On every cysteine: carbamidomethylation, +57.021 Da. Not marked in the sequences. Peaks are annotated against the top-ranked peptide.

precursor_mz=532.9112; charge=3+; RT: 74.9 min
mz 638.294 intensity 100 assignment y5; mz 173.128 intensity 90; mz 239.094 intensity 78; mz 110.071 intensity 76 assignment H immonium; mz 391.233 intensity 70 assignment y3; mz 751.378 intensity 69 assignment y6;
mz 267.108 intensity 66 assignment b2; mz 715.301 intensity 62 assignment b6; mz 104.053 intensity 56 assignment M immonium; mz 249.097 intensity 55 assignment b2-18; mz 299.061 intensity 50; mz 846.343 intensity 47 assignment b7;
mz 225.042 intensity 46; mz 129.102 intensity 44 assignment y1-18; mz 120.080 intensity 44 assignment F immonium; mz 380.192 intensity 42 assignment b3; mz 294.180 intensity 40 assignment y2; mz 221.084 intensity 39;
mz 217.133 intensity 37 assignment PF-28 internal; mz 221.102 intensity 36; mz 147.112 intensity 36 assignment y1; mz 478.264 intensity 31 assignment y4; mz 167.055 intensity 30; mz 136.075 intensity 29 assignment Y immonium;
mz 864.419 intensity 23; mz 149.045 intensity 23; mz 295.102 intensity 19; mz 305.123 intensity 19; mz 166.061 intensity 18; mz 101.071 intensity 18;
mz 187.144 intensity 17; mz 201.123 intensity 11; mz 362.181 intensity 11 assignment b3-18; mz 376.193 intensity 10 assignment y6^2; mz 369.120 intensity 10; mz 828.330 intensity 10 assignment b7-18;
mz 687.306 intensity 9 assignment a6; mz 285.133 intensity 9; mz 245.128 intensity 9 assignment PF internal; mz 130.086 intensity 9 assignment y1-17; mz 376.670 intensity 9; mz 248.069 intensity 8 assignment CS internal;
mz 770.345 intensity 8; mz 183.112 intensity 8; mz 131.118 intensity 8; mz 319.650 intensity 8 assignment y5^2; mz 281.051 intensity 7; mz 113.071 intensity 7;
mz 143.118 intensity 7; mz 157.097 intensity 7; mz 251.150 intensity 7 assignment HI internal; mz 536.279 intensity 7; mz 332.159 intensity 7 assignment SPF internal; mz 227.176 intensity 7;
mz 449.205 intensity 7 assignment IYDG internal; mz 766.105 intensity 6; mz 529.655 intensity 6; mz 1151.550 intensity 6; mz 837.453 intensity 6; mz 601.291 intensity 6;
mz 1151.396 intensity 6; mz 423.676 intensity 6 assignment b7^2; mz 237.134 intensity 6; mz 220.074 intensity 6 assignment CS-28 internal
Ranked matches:
1. EHIYDGMLCSPFK - 0.99
Modifications: only the fixed ones; Elemental formula: C71H105N17O21S2; Calculated monoisotopic mass: 1595.7112 Da; Explained intensity: 61%; Cleavages seen: 9 of 12; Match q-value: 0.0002; Neutral mass: 1595.712 Da; Order not fixed by the main ion series: E1-H2, Y4-G6

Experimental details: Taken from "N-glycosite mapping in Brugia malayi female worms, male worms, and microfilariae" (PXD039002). The sample was taken from Brugia malayi. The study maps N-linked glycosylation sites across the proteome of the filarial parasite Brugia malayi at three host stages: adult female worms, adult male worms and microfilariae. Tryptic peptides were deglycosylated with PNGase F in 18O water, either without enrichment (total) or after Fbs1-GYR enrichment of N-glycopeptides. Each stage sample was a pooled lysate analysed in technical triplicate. Recorded for this sample: material: whole worms; time: adult female; treatment: PNGase F deglycosylation in 18O water; extract: total tryptic peptides (no enrichment). Digestion was done with trypsin. Note that the data were acquired on Q Exactive with HCD fragmentation.